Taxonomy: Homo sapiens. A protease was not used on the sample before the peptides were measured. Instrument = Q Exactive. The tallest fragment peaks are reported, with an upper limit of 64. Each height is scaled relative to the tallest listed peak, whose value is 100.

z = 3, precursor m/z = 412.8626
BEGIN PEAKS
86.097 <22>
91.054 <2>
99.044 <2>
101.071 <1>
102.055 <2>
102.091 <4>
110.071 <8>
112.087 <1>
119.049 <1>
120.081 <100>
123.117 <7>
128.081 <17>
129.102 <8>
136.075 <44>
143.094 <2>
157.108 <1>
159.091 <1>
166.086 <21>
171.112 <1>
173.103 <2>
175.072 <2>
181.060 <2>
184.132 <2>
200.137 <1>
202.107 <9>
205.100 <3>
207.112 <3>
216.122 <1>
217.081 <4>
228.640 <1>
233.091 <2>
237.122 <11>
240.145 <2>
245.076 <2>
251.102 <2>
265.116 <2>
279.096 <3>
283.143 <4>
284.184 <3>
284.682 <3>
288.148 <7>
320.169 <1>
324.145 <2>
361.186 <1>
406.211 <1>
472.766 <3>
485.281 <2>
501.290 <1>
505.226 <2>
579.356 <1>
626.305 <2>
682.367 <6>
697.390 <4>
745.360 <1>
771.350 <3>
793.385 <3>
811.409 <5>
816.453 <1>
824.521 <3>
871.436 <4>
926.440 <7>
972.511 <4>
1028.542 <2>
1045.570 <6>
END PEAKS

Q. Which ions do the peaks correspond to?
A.
ion	m/z
y4	579.356
y5 +C	682.367
y6 +E	811.409
y6++	406.211
y7 +D	926.440
a2	283.143
int(DE-CO)	217.081
int(DE)	245.076
int(YD-CO)	251.102
int(YD)	279.096
immonium L/I	86.097
immonium E	102.055
immonium R-NH3	112.087
immonium F	120.081
immonium Y	136.075

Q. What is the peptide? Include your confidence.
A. FYDECLRKY 0.99

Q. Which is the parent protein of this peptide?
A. Serine/threonine-protein phosphatase 4 catalytic subunit (PPP4C, P60510), residues 126 to 134 (not unique: other genes encoding it, 2).

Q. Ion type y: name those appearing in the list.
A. y4, y5, y6 and y7.